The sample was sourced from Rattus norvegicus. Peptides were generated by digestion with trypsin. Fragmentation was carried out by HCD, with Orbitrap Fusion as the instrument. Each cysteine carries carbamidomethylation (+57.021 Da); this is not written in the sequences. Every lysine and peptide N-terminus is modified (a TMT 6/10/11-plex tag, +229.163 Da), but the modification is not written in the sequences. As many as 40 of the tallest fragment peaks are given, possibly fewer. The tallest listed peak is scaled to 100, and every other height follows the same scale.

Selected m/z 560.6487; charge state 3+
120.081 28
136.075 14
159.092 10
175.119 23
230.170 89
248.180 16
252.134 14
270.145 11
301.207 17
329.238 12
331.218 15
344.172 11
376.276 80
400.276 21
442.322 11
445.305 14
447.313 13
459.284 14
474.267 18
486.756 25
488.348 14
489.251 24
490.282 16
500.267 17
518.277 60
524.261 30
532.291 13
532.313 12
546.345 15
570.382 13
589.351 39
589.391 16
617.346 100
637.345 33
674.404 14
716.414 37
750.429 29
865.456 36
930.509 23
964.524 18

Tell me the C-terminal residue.
That is arginine (R).

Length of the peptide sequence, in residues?
It has 13 residues.

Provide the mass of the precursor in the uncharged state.
Applying (m/z − 1.00728) × 3 yields 1678.924 Da.

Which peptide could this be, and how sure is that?
1) GSGSVVVDLLYWR | 99%

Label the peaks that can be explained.
136.075 → imm(Y)
159.092 → imm(W)
175.119 → y1
230.170 → tag ion
344.172 → y2-NH3
490.282 → a4
500.267 → b4-H2O
518.277 → b4
524.261 → y3
589.351 → a5
617.346 → b5
637.345 → y4
716.414 → b6
750.429 → y5
865.456 → y6
930.509 → b8
964.524 → y7